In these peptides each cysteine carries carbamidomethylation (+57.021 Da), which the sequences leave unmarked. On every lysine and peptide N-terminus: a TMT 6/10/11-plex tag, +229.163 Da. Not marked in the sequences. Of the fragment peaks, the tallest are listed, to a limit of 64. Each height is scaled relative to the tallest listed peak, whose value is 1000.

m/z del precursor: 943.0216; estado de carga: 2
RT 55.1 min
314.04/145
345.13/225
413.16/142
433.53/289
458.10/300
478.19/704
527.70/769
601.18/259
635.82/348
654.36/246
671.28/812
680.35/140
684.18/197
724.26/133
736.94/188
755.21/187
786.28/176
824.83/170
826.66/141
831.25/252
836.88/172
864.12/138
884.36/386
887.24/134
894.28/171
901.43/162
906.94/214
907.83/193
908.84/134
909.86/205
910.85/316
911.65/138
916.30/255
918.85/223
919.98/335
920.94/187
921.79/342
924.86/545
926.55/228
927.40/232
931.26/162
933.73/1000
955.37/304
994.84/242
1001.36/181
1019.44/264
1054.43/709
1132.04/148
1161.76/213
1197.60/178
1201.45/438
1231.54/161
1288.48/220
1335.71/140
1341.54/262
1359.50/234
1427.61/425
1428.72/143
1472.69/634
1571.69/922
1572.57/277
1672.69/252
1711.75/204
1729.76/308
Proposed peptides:
* DLPVTEAVFSALVTGH: secure, 99%
PTMs: only the fixed ones; Chemical formula: C83[13C]4H138N19[15N]O26; Precursor mass error: +4.8 ppm; Share of listed intensity explained: 48%; Bonds covered: 14 of 15; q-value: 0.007; Species: Homo sapiens; Neutral mass: 1884.029 Da; Residues the ladder does not order: P3-V4
Ions assigned:
y(3): 314.04
y(4): 413.16
y(7): 684.18
y(8): 831.25
y(10): 1001.36
y(12): 1231.54
y(14): 1427.61
b(1): 345.13
b(2): 458.10
b(4): 654.36
b(5): 755.21
b(6): 884.36
b(7): 955.37
b(8): 1054.43
b(9): 1201.45
b(10): 1288.48
b(11): 1359.50
b(12): 1472.69
b(13): 1571.69
b(14): 1672.69
b(15): 1729.76
b(11)-18: 1341.54
b(15)-18: 1711.75
a(7): 927.40
parent-18(2+): 933.73
y(14)+i: 1428.72
b(13)+i: 1572.57

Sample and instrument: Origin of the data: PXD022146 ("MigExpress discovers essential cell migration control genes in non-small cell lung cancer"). The sample was sourced from Homo sapiens. Sample conditions: material: cultured cells (cell lysate); medium: RPMI with 10% FBS. Enzyme: trypsin. MS instrument: Orbitrap Fusion Lumos | fragmentation: CID. Fragment m/z values are accurate only to about 0.5.